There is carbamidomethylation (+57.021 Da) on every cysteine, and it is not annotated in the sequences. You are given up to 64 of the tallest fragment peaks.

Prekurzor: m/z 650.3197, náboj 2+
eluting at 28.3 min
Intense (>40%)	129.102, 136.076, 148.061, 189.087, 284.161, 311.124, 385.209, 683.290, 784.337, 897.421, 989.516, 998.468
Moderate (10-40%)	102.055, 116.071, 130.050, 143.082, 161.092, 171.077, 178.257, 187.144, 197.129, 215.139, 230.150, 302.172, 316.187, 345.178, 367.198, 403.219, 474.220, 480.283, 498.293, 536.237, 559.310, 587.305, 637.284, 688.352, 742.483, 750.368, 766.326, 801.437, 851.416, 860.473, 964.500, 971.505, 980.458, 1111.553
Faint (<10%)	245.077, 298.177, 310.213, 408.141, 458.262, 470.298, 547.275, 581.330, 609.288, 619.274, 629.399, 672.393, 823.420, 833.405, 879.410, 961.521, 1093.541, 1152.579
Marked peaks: y1 +E at 148.061; y2 +Y at 311.124; y5 +KDE at 683.290; y6 +T at 784.337; y7 +L at 897.421; y8 +T at 998.468; y9 +L at 1111.553; b2 +ST at 189.087; b3 +L at 302.172; b4 +T at 403.219; b8 at 860.473; b9 +E at 989.516; b10 +Y at 1152.579; y1-H2O at 130.050; y6-H2O at 766.326; y7-H2O at 879.410; y8-H2O at 980.458; y9-H2O at 1093.541; y9-H2O++ at 547.275; b2-H2O at 171.077; b3-H2O at 284.161; b4-H2O at 385.209; b5-H2O at 498.293; b9-H2O at 971.505; a2 at 161.092; a9 at 961.521; int(TL-CO) at 187.144; int(TL-H2O) at 197.129; int(TL) at 215.139; int(TK) at 230.150; int(DE) at 245.077; int(TLT-H2O) at 298.177; int(TLT) at 316.187; int(TKD) at 345.178; int(DEY) at 408.141; int(LTKD) at 458.262; int(TKDE) at 474.220; int(KDEY) at 536.237; Imm-E at 102.055; Imm-Y at 136.076
Matches:
1) STLTLTKDEYE, probability 99%
Mods: none
Precursor mass error: +0.5 ppm
Bonds covered: 8 of 10
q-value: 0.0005

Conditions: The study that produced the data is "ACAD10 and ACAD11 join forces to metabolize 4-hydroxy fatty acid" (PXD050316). The sample was obtained from Homo sapiens. Sample details: material: cell lysate affinity pull-down; extract: anti-HA pull-down. Enzyme used for proteolysis: Glu-C. The instrument in this experiment was Orbitrap Fusion Lumos; ions were fragmented by HCD.